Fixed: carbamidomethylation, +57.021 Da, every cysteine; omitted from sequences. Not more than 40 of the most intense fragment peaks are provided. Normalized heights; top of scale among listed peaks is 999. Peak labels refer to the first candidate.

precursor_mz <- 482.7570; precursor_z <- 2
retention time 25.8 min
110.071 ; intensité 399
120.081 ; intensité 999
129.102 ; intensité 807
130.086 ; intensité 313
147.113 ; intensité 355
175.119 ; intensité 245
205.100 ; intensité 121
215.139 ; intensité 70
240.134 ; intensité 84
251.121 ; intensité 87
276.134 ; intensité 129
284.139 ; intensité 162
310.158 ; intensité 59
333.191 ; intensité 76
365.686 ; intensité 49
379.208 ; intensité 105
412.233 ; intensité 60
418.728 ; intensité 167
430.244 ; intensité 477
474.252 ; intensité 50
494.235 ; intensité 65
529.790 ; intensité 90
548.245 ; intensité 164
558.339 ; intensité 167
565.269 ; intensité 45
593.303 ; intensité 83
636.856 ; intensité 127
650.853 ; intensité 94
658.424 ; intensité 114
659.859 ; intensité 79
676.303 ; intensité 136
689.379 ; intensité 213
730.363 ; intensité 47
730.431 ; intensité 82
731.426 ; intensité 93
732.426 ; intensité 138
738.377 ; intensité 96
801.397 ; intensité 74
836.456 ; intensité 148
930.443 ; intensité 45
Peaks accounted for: 120.081 -> imm. F; 129.102 -> y1-H2O; 130.086 -> y1-NH3; 147.113 -> y1; 276.134 -> b3; 284.139 -> int(PW); 333.191 -> y2; 412.233 -> y3-H2O; 418.728 -> y6++; 430.244 -> y3; 558.339 -> y4; 689.379 -> y5
Proposed peptide: GAFMKPWK
Match confidence: 0.99
Alternatives: none close
Modifications: none; Elemental formula: C47H69N11O9S; Calculated mass: 963.5000 Da; Intensity explained: 57%; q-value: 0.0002; Source protein: Myotubularin-related protein 5 (SBF1, O95248); Location: 1773-1780; Protein's organism: Homo sapiens; Observed mass: 963.499 Da

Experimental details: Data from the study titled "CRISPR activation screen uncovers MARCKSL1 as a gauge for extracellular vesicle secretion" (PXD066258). Source species: Homo sapiens. Enzyme: trypsin. Tandem mass spectra were obtained by HCD.